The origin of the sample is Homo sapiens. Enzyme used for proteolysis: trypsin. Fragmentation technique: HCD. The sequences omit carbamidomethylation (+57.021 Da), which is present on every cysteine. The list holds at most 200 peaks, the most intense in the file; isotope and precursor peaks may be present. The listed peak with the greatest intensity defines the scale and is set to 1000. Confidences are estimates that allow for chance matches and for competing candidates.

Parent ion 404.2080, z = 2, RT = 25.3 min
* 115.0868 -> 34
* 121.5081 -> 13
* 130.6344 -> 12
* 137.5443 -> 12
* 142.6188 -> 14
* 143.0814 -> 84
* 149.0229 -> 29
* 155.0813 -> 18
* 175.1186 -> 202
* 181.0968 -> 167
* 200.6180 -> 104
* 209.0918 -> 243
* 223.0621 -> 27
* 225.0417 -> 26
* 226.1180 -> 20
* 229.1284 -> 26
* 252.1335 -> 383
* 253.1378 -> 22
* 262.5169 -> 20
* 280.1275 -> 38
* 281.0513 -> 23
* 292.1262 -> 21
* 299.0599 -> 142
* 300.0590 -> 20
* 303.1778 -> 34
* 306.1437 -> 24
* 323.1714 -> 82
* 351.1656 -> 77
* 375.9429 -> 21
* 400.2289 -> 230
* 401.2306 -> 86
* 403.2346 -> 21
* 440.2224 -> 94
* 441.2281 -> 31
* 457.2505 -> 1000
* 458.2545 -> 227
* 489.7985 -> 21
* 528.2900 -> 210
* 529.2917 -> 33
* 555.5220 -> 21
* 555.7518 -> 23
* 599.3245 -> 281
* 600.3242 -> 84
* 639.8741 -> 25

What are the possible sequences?
1. [-17.0265]-QPAAGPQR: 99%

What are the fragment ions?
457.2505 y4+, 252.1335 a3+, 599.3245 y6+, 209.0918 b2+, 400.2289 y3+, 458.2545 y4+ isotope, 528.2900 y5+, 175.1186 y1+, 181.0968 a2+, 440.2224 y4-NH3+, 401.2306 y3+ isotope, 143.0814 internal-AA, 600.3242 y6+ isotope, 323.1714 a4+, 351.1656 b4+, 280.1275 b3+, 115.0868 internal-AA-CO, 303.1778 y2+, 529.2917 y5+ isotope, 441.2281 y4-NH3+ isotope, 229.1284 y4++, 253.1378 a3+ isotope, 226.1180 internal-PQ, 155.0813 internal-GP

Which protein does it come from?
A-kinase-interacting protein 1 (AKIP1, Q9NQ31), residues 62 to 69.

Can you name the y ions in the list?
y1, y2, y3, y4, y5 and y6.